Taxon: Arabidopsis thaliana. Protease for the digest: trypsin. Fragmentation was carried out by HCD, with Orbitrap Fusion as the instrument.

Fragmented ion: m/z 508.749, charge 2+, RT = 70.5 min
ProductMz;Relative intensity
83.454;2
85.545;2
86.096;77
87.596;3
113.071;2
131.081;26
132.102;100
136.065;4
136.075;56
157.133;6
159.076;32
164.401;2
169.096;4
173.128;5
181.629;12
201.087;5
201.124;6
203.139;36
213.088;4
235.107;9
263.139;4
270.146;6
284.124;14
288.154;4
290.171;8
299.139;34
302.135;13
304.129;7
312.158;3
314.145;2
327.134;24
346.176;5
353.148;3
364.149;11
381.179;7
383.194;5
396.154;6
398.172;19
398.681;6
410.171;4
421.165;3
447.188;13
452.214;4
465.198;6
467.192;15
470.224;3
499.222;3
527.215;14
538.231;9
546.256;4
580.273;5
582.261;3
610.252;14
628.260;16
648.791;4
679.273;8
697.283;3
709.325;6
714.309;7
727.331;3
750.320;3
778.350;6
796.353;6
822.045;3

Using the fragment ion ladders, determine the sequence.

Charge 2+ and m/z 508.749 put the neutral mass of the precursor at 1015.483 Da.

The y ladder begins at 19.018 (water plus a proton) and is read from the C-terminus:
y1 132.102: +113.084 = L/I
y2 203.139: +71.037 = A
y3 290.171: +87.032 = S
Subtract the last y ion from the whole peptide (MH+): 726.32 = an unread stretch

Take a proton (1.007) as the start and read the b series from the N-terminus:
b2 327.134: +326.127 = tentatively Y + Y
b3 398.172: +71.038 = A
b4 527.215: +129.043 = E
b5 628.260: +101.045 = T
b6 727.331: +99.071 = V
Last b -> MH+ - H2O (whole peptide): 271.15 = an unread stretch

From these steps alone: [gap 326.127]AETVSAL. Any L could be I.

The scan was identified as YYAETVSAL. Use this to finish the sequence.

326.127 Da is YY, whose residues add up to 326.127.
Total: 1015.486 Da calculated, 1015.483 Da from the precursor.

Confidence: secure
Interpreted peaks: 132.10 -> y1; 203.14 -> y2; 290.17 -> y3; 327.13 -> b2; 398.17 -> b3; 527.22 -> b4; 628.26 -> b5; 727.33 -> b6; 610.25 -> b5-H2O; 709.33 -> b6-H2O; 796.35 -> b7-H2O; 299.14 -> a2; 499.22 -> a4; 131.08 -> int. SA-CO; 159.08 -> int. SA; 173.13 -> int. TV-CO; 201.09 -> int. AE; 201.12 -> int. TV; 235.11 -> int. YA; 270.15 -> int. TVS-H2O; 284.12 -> int. AET-H2O; 288.15 -> int. TVS; 302.14 -> int. AET; 364.15 -> int. YAE; 465.20 -> int. YAET; 86.10 -> immonium L/I; 136.08 -> immonium Y